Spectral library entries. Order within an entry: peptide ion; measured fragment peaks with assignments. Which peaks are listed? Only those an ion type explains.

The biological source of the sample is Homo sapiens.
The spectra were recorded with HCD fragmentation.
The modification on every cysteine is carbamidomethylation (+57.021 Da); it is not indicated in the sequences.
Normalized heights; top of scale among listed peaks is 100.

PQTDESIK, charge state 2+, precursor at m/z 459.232
[129.102,22] y1-H2O / [130.086,25] y1-NH3 / [147.113,33] y1 / [198.124,22] a2 / [226.119,47] b2 / [260.197,7] y2 / [327.167,11] b3 / [347.228,16] y3
[442.188,6] b4 / [450.225,7] prec-H2O 2+ / [450.721,30] prec-NH3 2+ / [476.270,22] y4 / [571.233,7] b5 / [591.298,11] y5 / [640.260,7] b6-H2O / [658.269,11] b6
[692.346,100] y6 / [802.393,18] y7-H2O / [803.376,50] y7-NH3 / [820.401,51] y7
ID confidence: confident, 99%

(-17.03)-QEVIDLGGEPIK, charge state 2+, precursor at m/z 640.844
[129.103,6] y1-H2O / [130.087,7] y1-NH3 / [147.114,17] y1 / [183.150,8] int(PI-CO) / [185.166,12] int(VI-CO) / [201.125,8] int(EV-CO) / [211.146,7] int(PI) / [213.088,3] a2
[213.161,5] int(VI) / [229.120,13] int(EV) / [241.083,6] b2 / [244.094,3] int(GGE) / [260.198,3] y2 / [312.157,22] a3 / [328.188,23] int(VID) / [340.152,42] b3
[357.252,53] y3 / [425.242,17] a4 / [453.237,20] b4 / [468.284,3] y4-H2O / [543.317,13] y5 / [568.265,21] b5 / [600.339,87] y6 / [713.423,45] y7
[810.441,5] y8-H2O / [828.451,100] y8 / [923.525,3] y9-H2O / [941.536,22] y9
ID confidence: confident, 99%